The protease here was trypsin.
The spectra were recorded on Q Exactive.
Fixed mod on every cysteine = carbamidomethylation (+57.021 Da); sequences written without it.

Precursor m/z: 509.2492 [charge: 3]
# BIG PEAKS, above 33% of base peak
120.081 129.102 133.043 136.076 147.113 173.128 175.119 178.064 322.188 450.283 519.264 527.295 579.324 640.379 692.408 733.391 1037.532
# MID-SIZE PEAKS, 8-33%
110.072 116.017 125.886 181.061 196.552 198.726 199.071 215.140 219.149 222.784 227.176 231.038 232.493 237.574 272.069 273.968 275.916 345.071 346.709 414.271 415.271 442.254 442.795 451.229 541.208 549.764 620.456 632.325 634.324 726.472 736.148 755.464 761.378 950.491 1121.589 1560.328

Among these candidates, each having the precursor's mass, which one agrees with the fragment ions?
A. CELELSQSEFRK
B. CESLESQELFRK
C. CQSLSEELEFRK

Which one? C, CQSLSEELEFRK. How many b and y ions does each candidate match? 3 for A, 4 for B and 8 for C.

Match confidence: secure, 99%
Identified fragments:
- y3, 450.283
- y5, 692.408
- y4, 579.324
- a1, 133.043
- immonium F, 120.081
- y8, 1037.532
- y1-18, 129.102
- y1, 147.113
- y8^2, 519.264
- y7, 950.491
- y5^2, 346.709
- b2-17, 272.069